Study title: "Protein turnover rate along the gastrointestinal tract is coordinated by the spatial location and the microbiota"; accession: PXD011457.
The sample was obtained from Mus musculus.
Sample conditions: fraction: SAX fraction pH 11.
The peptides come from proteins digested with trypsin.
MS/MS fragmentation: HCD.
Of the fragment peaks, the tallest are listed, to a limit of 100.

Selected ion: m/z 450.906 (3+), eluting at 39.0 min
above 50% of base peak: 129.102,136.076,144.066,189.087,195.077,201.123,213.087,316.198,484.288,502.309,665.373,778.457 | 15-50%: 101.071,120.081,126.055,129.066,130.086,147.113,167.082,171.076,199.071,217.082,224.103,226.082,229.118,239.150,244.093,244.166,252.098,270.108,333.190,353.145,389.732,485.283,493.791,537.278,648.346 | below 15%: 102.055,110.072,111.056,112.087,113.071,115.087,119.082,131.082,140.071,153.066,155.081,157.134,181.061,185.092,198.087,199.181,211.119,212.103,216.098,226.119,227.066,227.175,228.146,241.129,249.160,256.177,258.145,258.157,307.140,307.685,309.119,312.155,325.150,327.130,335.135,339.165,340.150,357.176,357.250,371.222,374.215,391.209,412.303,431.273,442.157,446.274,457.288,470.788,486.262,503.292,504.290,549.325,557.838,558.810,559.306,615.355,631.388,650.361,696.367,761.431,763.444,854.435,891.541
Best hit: DTQDILYARQK
Confidence: 99%
PTMs: none
Formula: C58H95N17O20
Bonds covered: 7 of 10
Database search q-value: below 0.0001
Neutral mass: 1349.696 Da
Stretches of unproven order: D1-T2, Q3-D4, R9-Q10
Peak labels: {"y5": 665.373, "a2": 189.087, "y4": 502.309, "y1-18": 129.102, "Y immonium": 136.076, "y6": 778.457, "y4-17": 485.283, "y1-17": 130.086, "Q immonium": 101.071, "y1": 147.113, "b2-18": 199.071, "y6^2": 389.732, "y5^2": 333.190, "b2": 217.082, "y5-17": 648.346, "y3": 431.273, "y9-17^2": 559.306, "y7": 891.541, "int(QDI)": 357.176, "b4-18": 442.157, "int(LYAR)": 504.290, "int(YAR)": 391.209, "y6-17": 761.431, "b3-18": 327.130, "y9-18^2": 558.810, "y2-17": 258.145, "y7^2": 446.274, "R-17 immonium": 112.087}